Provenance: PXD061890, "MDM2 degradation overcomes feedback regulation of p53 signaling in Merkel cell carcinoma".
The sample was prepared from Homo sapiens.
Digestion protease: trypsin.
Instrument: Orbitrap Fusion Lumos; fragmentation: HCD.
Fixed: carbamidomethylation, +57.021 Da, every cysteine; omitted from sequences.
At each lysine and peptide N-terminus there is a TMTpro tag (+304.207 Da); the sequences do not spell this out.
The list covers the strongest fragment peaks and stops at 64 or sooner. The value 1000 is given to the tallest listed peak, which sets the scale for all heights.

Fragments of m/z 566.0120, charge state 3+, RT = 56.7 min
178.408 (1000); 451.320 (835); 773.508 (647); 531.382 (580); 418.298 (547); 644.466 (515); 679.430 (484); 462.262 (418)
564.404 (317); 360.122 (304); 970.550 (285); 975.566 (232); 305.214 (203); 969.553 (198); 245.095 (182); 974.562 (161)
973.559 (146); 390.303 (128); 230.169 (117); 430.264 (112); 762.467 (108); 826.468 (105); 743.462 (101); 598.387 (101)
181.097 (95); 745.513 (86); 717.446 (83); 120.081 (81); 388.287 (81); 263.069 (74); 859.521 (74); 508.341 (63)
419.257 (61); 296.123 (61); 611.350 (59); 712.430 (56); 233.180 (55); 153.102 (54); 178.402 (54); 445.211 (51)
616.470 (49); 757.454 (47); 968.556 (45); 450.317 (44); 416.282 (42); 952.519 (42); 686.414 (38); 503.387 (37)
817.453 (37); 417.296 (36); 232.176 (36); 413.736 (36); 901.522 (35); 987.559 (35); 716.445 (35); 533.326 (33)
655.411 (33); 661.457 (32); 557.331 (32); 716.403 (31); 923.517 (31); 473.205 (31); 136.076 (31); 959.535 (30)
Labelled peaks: 451.32 [y1 +K], 564.40 [y2 +L], 679.43 [y3 +D], 826.47 [y4 +M(ox)], 413.74 [y4++], 923.52 [y5 +P], 462.26 [y5++], 418.30 [b1 +I], 531.38 [b2 +I], 644.47 [b3 +L], 773.51 [b4 +E], 762.47 [y4-CH4SO], 859.52 [y5-CH4SO], 430.26 [y5-CH4SO++], 390.30 [a1], 503.39 [a2], 616.47 [a3], 745.51 [a4], 245.10 [internal PM(ox)], 263.07 [internal M(ox)D], 360.12 [internal PM(ox)D], 473.21 [internal PM(ox)DL], 305.21 [cleaved tag]
Top candidate: IILEPM(ox)DLK
Confidence: 0.99
Elemental formula: C65[13C]14H136N12[15N]4O21S | Theoretical neutral mass: 1695.0138 Da | Matched intensity: 60% | Bonds covered: 8 of 8 | Protein's organism: Homo sapiens | Order not shown by the fragments: none